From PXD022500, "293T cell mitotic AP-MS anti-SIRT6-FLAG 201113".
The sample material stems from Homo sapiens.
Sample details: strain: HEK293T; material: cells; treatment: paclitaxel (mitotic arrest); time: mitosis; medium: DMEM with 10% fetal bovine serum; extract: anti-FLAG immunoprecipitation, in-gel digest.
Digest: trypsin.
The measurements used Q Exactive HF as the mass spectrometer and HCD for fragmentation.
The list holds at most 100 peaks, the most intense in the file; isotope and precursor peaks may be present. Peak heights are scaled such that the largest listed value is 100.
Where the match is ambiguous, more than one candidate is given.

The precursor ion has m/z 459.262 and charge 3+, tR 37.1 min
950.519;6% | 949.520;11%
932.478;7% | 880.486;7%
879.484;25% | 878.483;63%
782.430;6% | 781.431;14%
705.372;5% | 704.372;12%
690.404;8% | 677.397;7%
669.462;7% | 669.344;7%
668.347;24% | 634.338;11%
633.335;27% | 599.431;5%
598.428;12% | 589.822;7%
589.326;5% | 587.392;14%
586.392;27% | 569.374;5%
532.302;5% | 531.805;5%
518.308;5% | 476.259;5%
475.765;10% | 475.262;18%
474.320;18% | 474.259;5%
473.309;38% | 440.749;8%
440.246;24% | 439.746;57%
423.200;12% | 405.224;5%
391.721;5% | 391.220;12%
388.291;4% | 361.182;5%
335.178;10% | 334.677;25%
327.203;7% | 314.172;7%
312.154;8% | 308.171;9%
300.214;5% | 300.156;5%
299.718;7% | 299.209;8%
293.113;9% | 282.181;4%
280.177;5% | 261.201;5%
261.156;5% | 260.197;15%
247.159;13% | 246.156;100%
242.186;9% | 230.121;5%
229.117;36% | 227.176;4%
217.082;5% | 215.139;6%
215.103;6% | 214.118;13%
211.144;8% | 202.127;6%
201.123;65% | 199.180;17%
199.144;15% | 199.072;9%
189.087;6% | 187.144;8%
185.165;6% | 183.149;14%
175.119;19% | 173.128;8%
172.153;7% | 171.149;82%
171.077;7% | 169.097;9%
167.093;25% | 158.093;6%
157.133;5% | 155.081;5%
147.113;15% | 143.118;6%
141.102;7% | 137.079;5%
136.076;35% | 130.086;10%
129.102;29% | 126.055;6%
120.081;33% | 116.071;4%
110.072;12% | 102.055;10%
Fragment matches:
175.119 → y1
246.156 → y2
361.182 → y3
668.347 → y5
334.677 → y5 2+
781.431 → y6
391.220 → y6 2+
878.483 → y7
439.746 → y7 2+
949.520 → y8
475.262 → y8 2+
531.805 → y9 2+
199.144 → b2
314.172 → b3
158.093 → y1-NH3
171.149 → a2
282.181 → internal LAP
300.156 → internal DLA
405.224 → internal PLH(cam)
423.200 → internal H(cam)LD
476.259 → internal APLH(cam)
518.308 → internal PLH(cam)L
633.335 → internal PLH(cam)LD
704.372 → internal PLH(cam)LDA
110.072 → imm(H)
172.153 → a2 isotope
247.159 → y2 isotope
335.178 → y5 2+ isotope
391.721 → y6 2+ isotope
440.246 → y7 2+ isotope
440.749 → y7 2+ 2nd isotope
475.765 → y8 2+ isotope
532.302 → y9 2+ isotope
634.338 → internal PLH(cam)LD isotope
705.372 → internal PLH(cam)LDA isotope
782.430 → y6 isotope
879.484 → y7 isotope
880.486 → y7 2nd isotope
950.519 → y8 isotope
Rank 1: VVDLAPLH(cam)LDAR (favoured, 75%); or other (outside chance, 25%)
Measured neutral mass: 1374.764 Da